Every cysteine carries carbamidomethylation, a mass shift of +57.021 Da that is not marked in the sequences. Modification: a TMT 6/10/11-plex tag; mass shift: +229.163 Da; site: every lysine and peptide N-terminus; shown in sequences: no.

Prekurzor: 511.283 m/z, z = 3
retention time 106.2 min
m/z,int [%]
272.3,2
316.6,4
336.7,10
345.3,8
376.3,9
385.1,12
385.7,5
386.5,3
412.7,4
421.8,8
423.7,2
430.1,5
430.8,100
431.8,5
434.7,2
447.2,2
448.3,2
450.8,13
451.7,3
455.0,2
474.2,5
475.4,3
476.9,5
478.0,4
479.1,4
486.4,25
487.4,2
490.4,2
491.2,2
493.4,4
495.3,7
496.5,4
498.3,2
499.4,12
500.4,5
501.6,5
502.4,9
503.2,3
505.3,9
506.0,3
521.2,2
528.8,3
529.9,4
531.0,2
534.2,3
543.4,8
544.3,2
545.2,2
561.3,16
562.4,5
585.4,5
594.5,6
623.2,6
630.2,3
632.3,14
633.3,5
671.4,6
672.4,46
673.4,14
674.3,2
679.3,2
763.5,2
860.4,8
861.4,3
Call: TVIEPMASEGLR
Assignment confidence: high
Modifications: only the fixed ones | Theoretical neutral mass: 1530.8279 Da | Bond coverage: 7 of 11 | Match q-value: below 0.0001 | Protein match: Plasma membrane calcium-transporting ATPase 1 (ATP2B1, P20020) | Position in protein: 635-646 | Order not shown by the fragments: T1-I3, G10-R12
Fragment matches:
345.3 y3
474.2 y4
561.3 y5
632.3 y6
763.5 y7
860.4 y8
430.8 y8++
495.3 y9++
543.4 b3
672.4 b4
336.7 b4++
450.8 b6++
486.4 b7++ or y9-H2O++
505.3 precursor-H2O+++
562.4 y5 isotope
633.3 y6 isotope
673.4 b4 isotope
861.4 y8 isotope

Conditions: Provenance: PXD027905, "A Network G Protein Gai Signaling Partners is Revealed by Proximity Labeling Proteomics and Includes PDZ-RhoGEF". Origin (species): Homo sapiens. Reduction with DTT, chloroacetamide alkylation, trypsin digestion, C18 desalting, TMT10plex labeling, pooled, high-pH reversed-phase fractionation into 8 fractions; nano-LC C18 50 cm, Orbitrap Fusion, multinotch SPS-MS3 quantitation. Proteins were proteolysed with trypsin. Acquisition details: instrument Orbitrap Fusion, fragmentation CID. Fragment tolerance: 0.5 m/z.